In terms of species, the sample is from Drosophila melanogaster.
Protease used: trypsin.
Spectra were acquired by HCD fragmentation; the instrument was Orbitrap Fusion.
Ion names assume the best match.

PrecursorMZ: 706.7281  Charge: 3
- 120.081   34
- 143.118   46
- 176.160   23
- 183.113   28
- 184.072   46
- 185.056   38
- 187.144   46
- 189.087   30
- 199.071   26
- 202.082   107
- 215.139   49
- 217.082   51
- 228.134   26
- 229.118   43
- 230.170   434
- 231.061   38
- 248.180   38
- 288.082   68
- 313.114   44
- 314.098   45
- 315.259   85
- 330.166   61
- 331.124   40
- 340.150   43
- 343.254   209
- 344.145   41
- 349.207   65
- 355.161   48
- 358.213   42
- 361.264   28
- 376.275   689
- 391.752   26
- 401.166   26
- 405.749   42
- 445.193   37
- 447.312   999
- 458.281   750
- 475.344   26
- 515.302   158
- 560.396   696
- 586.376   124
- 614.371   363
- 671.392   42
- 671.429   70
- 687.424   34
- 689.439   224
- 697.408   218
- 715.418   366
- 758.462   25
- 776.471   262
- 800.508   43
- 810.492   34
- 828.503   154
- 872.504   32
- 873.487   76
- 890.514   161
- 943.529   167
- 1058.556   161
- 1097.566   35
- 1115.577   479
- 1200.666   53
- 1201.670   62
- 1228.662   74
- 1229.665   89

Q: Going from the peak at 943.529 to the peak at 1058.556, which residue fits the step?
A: The observed gap, 115.027, agrees with the residue mass of aspartate (D), 115.027.

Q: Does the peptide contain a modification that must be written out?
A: Yes, it carries a TMT 6/10/11-plex tag on the N-terminus and a TMT 6/10/11-plex tag on K16.

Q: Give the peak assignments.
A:
m/z 376.275: y1 +K[TMT6plex]
m/z 447.312: y2 +A
m/z 560.396: y3 +L
m/z 689.439: y4 +E
m/z 776.471: y5 +S
m/z 890.514: y6 +N
m/z 343.254: b1 +[TMT6plex]-I
m/z 458.281: b2 +D
m/z 515.302: b3 +G
m/z 614.371: b4 +V
m/z 715.418: b5 +T
m/z 828.503: b6 +L
m/z 943.529: b7 +D
m/z 1058.556: b8 +D
m/z 1115.577: b9 +G
m/z 1228.662: b10 +L
m/z 671.429: y4-H2O
m/z 758.462: y5-H2O
m/z 872.504: y6-H2O
m/z 873.487: y6-NH3
m/z 697.408: b5-H2O
m/z 810.492: b6-H2O
m/z 1097.566: b9-H2O
m/z 315.259: a1
m/z 586.376: a4
m/z 687.424: a5
m/z 800.508: a6
m/z 1200.666: a10
m/z 184.072: internal NS-H2O
m/z 187.144: internal TL-CO
m/z 189.087: internal SE-CO
m/z 199.071: internal SE-H2O
m/z 202.082: internal NS
m/z 215.139: internal TL
m/z 217.082: internal SE
m/z 228.134: internal LN
m/z 229.118: internal LD
m/z 231.061: internal DD
m/z 288.082: internal DDG
m/z 313.114: internal NSE-H2O
m/z 330.166: internal TLD
m/z 331.124: internal NSE
m/z 344.145: internal LDD
m/z 401.166: internal LDDG
m/z 445.193: internal TLDD
m/z 230.170: whole tag
m/z 1201.670: a10 13C
m/z 1229.665: b10 13C

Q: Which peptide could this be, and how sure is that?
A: [TMT6plex]-IDGVTLDDGLNSELAK[TMT6plex]
ID confidence: 99%

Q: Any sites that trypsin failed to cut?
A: No missed cleavages.